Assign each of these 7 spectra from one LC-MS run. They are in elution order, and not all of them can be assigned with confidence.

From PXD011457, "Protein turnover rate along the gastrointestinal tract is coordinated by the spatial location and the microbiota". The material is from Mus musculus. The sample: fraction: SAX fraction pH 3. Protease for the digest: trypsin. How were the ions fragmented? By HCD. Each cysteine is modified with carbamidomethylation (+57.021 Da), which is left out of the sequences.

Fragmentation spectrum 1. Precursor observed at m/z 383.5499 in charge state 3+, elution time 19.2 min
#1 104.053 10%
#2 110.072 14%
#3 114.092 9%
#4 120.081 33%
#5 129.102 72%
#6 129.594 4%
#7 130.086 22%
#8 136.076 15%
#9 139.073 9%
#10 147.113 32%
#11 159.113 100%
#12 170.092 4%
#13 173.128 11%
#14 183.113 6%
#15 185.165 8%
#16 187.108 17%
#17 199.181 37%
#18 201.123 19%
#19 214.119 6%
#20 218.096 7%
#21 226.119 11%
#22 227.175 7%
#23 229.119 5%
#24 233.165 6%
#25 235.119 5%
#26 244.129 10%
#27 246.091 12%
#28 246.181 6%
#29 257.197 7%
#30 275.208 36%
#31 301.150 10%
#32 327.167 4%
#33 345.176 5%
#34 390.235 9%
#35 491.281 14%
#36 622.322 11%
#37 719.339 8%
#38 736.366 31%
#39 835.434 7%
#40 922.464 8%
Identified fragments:
y1 147.113
y2 275.208
y3 390.235
y4 491.281
y5 622.322
y6 736.366
y7 835.434
y8 922.464
b2 227.175
y1-18 129.102
y1-17 130.086
y2-18 257.197
y2-17^2 129.594
y3-17^2 187.108
y6-17 719.339
a2 199.181
internal-SVN 301.150
internal-TDK-18 327.167
internal-TDK 345.176
imm(M) 104.053
Sequence: ILSVNMTDKK
Chance of being right: 0.99

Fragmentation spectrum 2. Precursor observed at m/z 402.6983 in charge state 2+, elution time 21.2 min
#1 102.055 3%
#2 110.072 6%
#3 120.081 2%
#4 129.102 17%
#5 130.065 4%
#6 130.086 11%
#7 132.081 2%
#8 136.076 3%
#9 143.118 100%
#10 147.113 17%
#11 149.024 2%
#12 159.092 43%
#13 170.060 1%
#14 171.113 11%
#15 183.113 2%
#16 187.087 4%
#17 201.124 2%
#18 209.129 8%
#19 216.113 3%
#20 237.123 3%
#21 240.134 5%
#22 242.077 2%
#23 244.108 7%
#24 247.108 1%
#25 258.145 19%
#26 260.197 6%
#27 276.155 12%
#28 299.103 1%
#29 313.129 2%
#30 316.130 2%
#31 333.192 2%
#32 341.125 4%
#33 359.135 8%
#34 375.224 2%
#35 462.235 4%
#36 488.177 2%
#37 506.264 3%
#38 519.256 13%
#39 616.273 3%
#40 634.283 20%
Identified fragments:
y1 147.113
y2 276.155
y3 462.235
y4 519.256
y5 634.283
b2 171.113
y1-18 129.102
y1-17 130.086
y5-18 616.273
a2 143.118
a3 258.145
internal-GW-28 216.113
internal-GW 244.108
internal-WE 316.130
internal-DGW 359.135
internal-DGWE 488.177
imm(E) 102.055
imm(W) 159.092
Sequence: GLDGWEK
Chance of being right: 0.99

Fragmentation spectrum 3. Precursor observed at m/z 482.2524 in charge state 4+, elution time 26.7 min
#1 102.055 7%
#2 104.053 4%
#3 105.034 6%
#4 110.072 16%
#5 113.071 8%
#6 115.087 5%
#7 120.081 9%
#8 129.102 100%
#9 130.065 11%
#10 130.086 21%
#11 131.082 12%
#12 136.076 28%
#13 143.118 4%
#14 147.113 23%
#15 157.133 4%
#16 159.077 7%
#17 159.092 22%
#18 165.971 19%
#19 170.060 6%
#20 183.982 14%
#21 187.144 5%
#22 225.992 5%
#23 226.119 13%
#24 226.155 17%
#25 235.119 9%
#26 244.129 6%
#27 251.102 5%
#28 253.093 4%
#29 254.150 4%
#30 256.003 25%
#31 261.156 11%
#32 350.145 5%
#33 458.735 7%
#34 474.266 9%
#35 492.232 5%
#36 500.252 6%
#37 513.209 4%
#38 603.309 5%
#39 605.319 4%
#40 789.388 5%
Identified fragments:
y1 147.113
y2 261.156
y2^2 131.082
y5 474.266
y6 603.309
y7 789.388
b2 159.077
y1-18 129.102
y1-17 130.086
y2-17 244.129
b3-18 254.150
internal-PHD 350.145
internal-PHDY 513.209
imm(E) 102.055
imm(H) 110.072
imm(Y) 136.076
imm(W) 159.092
Sequence: GTLKPHDYPKWEGGVNK
Chance of being right: 0.90

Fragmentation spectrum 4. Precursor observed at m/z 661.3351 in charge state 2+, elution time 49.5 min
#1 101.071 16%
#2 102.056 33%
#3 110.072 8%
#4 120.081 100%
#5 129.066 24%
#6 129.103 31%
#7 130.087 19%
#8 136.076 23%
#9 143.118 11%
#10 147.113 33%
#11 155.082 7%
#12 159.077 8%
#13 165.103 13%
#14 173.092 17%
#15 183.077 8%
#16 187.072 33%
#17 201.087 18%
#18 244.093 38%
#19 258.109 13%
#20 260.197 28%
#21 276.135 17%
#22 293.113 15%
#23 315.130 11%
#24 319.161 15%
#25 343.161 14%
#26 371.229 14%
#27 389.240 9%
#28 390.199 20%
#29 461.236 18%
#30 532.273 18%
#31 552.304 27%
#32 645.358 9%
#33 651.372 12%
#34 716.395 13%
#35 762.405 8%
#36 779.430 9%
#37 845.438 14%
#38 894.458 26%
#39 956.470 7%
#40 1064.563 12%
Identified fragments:
y1 147.113
y2 260.197
y3 389.240
y4 552.304
y5 651.372
y6 779.430
y7 894.458
y9 1064.563
b2 129.066
b3 258.109
b4 315.130
y1-18 129.103
y1-17 130.087
y3-18 371.229
y6-17 762.405
a2 101.071
internal-GEG 244.093
internal-DQV 343.161
imm(E) 102.056
imm(Y) 136.076
Sequence: AGEGLDQVYELK
Chance of being right: 0.99
Likely co-fragmented peptide: EAFQEALAAAGDK/2 at m/z 660.83, with b2 201.087, y3 319.161, y4 390.199, y5 461.236, y6 532.273, y7 645.358, y8 716.395, y9 845.438

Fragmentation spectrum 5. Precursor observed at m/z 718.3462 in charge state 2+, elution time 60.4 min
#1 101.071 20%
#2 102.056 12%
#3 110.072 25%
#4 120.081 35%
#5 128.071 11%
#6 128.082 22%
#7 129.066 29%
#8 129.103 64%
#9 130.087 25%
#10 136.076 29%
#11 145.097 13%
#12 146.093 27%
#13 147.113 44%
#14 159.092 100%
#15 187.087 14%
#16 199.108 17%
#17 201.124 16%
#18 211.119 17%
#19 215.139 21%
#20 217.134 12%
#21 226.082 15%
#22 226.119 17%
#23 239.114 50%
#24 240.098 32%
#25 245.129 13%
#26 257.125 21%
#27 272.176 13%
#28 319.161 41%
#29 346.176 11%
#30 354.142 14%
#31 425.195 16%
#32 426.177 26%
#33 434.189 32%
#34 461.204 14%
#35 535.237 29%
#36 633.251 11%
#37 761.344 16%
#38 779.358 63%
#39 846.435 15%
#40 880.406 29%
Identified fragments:
y1 147.113
y7 846.435
y1-18 129.103
y1-17 130.087
b2-18 226.082
b3-18 354.142
a1 102.056
imm(Q) 101.071
imm(F) 120.081
imm(W) 159.092
Sequence: ENQAFPLWDSTK
Chance of being right: 0.60
Also possible: KSSQAAAGYFYDK, probability 0.05
More than one peptide fits the precursor and some of the fragments.

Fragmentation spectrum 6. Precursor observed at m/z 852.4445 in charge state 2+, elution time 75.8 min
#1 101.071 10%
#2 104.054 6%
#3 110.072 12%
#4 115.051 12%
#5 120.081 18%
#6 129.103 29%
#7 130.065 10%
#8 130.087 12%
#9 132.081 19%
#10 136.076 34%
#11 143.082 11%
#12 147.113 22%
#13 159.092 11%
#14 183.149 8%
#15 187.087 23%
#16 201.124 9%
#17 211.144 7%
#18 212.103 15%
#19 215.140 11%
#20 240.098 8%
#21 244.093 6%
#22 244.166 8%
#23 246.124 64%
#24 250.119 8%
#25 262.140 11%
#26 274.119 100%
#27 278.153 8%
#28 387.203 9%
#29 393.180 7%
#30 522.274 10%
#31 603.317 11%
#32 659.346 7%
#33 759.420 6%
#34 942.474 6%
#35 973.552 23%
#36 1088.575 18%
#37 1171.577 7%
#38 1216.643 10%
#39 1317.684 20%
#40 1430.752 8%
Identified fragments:
y1 147.113
y2 262.140
y3 393.180
y5 603.317
y6 759.420
y8 973.552
y9 1088.575
y10 1216.643
y11 1317.684
y11^2 659.346
b2 274.119
b3 387.203
y1-18 129.103
y1-17 130.087
a2 246.124
internal-PL-28 183.149
internal-PL 211.144
internal-LT 215.140
internal-QD 244.093
imm(Q) 101.071
imm(M) 104.054
imm(W) 159.092
Sequence: SWLTQDTLRPLMDK
Chance of being right: 0.99

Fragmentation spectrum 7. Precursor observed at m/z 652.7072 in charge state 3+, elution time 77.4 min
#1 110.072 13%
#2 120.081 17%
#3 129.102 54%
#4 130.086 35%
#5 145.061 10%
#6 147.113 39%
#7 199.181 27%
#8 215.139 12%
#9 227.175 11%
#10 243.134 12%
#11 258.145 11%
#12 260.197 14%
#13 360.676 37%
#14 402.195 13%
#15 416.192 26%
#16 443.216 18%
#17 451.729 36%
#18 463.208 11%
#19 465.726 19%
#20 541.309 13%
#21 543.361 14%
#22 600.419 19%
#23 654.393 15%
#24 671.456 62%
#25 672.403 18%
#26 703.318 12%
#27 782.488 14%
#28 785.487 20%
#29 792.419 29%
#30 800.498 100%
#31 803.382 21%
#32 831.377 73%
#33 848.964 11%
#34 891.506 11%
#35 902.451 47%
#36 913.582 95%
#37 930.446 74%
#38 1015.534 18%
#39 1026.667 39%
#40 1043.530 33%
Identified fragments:
y1 147.113
y2 260.197
y5 600.419
y6 671.456
y7 800.498
y8 913.582
y9 1026.667
b2 145.061
b3 258.145
b6 703.318
b7 831.377
b7^2 416.192
b8 930.446
b8^2 465.726
b9 1043.530
b14^2 792.419
b15^2 848.964
y1-18 129.102
y1-17 130.086
y7-18 782.488
a7 803.382
a8 902.451
a9 1015.534
internal-LL-28 199.181
internal-LE-28 215.139
internal-LL 227.175
internal-LE 243.134
Sequence: SGLERCQVLLEAARIIK
Chance of being right: 0.99